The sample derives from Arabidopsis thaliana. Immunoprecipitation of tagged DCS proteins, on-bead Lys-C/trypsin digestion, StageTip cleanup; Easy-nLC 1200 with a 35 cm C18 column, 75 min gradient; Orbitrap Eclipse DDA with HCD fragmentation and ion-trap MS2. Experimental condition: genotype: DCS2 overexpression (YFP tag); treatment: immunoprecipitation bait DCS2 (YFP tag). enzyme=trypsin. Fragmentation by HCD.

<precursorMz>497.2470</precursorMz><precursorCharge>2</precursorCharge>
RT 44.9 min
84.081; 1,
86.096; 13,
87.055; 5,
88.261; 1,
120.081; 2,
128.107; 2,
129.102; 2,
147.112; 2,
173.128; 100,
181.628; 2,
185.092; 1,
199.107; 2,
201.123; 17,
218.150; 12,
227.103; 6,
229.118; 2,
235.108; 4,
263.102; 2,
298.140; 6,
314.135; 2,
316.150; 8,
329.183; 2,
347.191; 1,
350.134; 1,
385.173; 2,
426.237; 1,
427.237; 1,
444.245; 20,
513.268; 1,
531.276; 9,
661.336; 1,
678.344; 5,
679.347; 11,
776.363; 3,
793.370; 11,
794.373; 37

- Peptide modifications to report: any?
  No reportable modification.

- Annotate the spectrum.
  84.081: Imm-K-NH3 | 86.096: Imm-L/I | 120.081: Imm-F | 129.102: y1-H2O | 147.112: y1 | 173.128: a2 | 185.092: SP internal | 199.107: PE-CO internal | 201.123: b2 | 218.150: y2 | 227.103: PE internal | 229.118: LD internal | 235.108: FS internal | 263.102: DF internal | 298.140: b3-H2O | 314.135: SPE internal | 316.150: b3 | 329.183: y3-H2O | 347.191: y3 | 350.134: DFS internal | 385.173: SPEA internal | 426.237: y4-H2O | 444.245: y4 | 513.268: y5-H2O | 531.276: y5 | 678.344: y6 | 793.370: y7

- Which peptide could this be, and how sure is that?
  SLDFSPEAK
Confidence: almost certain, 99%

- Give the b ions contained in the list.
  b2 and b3.